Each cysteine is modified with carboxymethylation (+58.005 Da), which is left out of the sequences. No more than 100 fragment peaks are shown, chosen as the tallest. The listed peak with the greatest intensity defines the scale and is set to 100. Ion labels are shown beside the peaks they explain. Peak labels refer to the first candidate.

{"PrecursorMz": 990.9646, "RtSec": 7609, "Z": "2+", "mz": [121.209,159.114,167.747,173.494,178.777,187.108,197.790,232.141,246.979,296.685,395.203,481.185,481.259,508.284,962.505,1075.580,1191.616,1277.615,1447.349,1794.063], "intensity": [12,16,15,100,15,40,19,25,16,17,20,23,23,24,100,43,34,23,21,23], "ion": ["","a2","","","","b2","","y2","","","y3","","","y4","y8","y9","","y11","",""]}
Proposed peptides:
- SVVCQESDLPDELLYGR | 90%
Precursor mass error: +0.0 ppm | Intensity explained: 48% | Backbone bonds with an ion: 7 of 16 | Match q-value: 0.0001 | Protein: LanC-like protein 2 (LANCL2, Q9NS86) | Residues: 184-200 | Species: Homo sapiens | Order taken from the database: S1-V2, V3-E6, S7-D8, P10-L13, G16-R17

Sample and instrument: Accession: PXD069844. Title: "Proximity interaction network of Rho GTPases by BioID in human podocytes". Taxonomy: Homo sapiens. Doxycycline-induced BirA-Rho GTPase, 50 uM biotin 16 h, RIPA lysis, streptavidin pulldown, gel stacking band, trypsin digestion, nanoLC 3 h gradient, Orbitrap Fusion HCD, Mascot search. For digestion, trypsin was used. MS used: Orbitrap Fusion.